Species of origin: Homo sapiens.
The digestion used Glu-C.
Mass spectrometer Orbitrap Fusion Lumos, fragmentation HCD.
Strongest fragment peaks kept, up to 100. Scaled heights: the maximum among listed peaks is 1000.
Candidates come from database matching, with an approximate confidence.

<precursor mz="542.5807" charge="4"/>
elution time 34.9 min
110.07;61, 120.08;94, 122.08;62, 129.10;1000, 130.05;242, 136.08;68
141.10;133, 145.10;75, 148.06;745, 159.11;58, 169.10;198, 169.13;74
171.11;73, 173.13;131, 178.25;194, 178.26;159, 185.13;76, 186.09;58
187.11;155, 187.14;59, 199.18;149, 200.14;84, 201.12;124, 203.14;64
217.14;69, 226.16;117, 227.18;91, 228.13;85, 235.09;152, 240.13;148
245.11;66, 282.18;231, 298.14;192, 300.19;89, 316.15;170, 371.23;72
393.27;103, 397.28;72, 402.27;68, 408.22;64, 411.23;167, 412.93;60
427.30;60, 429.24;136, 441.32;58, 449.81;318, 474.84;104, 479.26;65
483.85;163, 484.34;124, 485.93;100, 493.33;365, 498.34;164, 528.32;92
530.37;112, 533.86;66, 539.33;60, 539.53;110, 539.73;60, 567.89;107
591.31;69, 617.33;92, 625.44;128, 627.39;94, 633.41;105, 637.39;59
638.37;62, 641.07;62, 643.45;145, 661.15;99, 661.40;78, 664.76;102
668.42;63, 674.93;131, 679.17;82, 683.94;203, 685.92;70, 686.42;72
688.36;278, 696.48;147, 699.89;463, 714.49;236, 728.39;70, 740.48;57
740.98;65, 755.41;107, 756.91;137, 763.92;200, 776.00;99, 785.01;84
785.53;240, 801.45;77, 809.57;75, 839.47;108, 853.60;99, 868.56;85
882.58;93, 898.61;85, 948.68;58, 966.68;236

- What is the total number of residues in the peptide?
  20 residues in total.

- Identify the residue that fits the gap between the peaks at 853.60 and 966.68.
  The difference is 113.08, which corresponds to leucine or isoleucine (L/I), residue mass 113.08.

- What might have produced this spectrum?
    IIKRTLKIPAMTIAKNAGVE, 99%

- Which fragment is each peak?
  130.05 [y1-18] | 148.06 [y1] | 169.13 [b3-18^2] | 199.18 [a2] | 227.18 [b2] | 228.13 [internal AGV] | 282.18 [internal IPA] | 427.30 [b7^2] | 474.84 [b8-18^2] | 483.85 [b8^2] | 567.89 [b10^2] | 617.33 [y6] | 633.41 [b11^2] | 641.07 [b18^3] | 674.93 [b12-18^2] | 683.94 [b12^2] | 688.36 [y7] | 740.48 [b13^2] | 740.98 [b13^2+i] | 776.00 [b14^2] | 801.45 [y8] | 853.60 [b7] | 948.68 [b8-18] | 966.68 [b8]

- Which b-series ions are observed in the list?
  b2, b7, b8, b10, b11, b12, b13, b14 and b18.

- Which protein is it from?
  60 kDa heat shock protein, mitochondrial (HSPD1, P10809), residues 467 to 486.